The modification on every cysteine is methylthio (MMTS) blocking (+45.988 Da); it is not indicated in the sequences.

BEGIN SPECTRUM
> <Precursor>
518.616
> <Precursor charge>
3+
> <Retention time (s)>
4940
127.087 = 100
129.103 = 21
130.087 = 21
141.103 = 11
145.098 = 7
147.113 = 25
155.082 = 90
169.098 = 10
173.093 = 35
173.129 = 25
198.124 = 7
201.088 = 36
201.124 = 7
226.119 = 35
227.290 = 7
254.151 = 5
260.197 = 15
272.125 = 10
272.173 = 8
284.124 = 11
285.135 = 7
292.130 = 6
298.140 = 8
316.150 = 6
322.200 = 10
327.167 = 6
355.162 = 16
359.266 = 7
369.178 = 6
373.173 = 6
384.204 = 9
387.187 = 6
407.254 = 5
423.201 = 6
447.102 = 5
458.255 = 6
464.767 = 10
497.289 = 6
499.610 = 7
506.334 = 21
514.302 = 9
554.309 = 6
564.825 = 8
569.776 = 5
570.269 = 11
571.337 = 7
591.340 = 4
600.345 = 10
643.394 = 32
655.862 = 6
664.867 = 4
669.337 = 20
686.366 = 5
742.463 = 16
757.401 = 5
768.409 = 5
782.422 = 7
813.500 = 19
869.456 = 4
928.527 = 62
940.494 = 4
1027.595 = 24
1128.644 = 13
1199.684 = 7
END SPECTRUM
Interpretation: GPAEATVDAVHFVLK
Probability: 99%
Modifications: none; Molecular formula: C71H112N18O21; Theoretical neutral mass: 1552.8249 Da; Share of listed intensity explained: 87%; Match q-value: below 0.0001
Peak assignments:
ion	m/z
a(2)	127.087
y(1)-H2O	129.103
y(1)-NH3	130.087
int(PA-CO)	141.103
int(AT-CO)	145.098
y(1)	147.113
b(2)	155.082
int(PA)	169.098
int(AT)	173.093
int(TV-CO)	173.129
a(3)	198.124
int(AE)	201.088
int(TV)	201.124
b(3)	226.119
y(2)	260.197
int(AEA)	272.125
int(HF)	285.135
int(PAE)	298.140
int(TVD)	316.150
y(5)²⁺	322.200
a(4)	327.167
b(4)	355.162
y(3)	359.266
int(PAEA)	369.178
int(AEAT)	373.173
int(VHF)	384.204
int(ATVD)	387.187
y(7)²⁺	407.254
int(DAVH)	423.201
y(8)²⁺	464.767
int(HFVL)	497.289
y(14)³⁺	499.610
y(4)	506.334
y(9)²⁺	514.302
y(10)²⁺	564.825
y(11)-H2O²⁺	591.340
y(11)²⁺	600.345
y(5)	643.394
y(12)-H2O²⁺	655.862
y(12)²⁺	664.867
y(6)	742.463
y(7)	813.500
y(8)	928.527
y(9)	1027.595
y(10)	1128.644
y(11)	1199.684

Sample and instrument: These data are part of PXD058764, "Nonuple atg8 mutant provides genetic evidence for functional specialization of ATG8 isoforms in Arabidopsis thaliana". Sample: Arabidopsis thaliana. Cleaved with trypsin. These are HCD spectra acquired on Orbitrap Exploris 480.